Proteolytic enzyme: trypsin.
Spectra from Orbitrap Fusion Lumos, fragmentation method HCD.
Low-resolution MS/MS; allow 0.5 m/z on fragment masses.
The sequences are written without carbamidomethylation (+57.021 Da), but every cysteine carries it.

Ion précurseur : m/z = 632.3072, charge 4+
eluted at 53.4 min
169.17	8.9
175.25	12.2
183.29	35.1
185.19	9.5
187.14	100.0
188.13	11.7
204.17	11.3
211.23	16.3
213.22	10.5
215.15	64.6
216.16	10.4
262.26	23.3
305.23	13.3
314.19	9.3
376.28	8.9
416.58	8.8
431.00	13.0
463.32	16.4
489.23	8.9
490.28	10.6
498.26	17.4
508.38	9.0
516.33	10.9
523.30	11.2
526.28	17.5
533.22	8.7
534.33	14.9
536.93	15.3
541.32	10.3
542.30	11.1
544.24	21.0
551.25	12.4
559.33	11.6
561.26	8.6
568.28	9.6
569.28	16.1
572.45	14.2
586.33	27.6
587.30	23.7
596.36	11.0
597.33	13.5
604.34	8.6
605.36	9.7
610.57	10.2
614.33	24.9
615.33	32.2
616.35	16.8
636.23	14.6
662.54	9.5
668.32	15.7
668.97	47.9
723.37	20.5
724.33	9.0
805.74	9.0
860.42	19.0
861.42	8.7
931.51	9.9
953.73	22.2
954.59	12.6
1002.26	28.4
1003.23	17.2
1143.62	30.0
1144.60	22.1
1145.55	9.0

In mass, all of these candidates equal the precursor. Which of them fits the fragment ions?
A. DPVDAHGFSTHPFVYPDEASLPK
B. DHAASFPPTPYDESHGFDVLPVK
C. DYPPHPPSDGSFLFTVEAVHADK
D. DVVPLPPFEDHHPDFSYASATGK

D - DVVPLPPFEDHHPDFSYASATGK.

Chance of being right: 99%
Assignments: y2 204.17; y3 305.23; y4 376.28; y5 463.32; y6 534.33; y9 931.51; y11 1143.62; y11²⁺ 572.45; y17²⁺ 953.73; y17³⁺ 636.23; y18²⁺ 1002.26; b2 215.15; b3 314.19; y6-H2O 516.33; a2 187.14; y11 13C 1144.60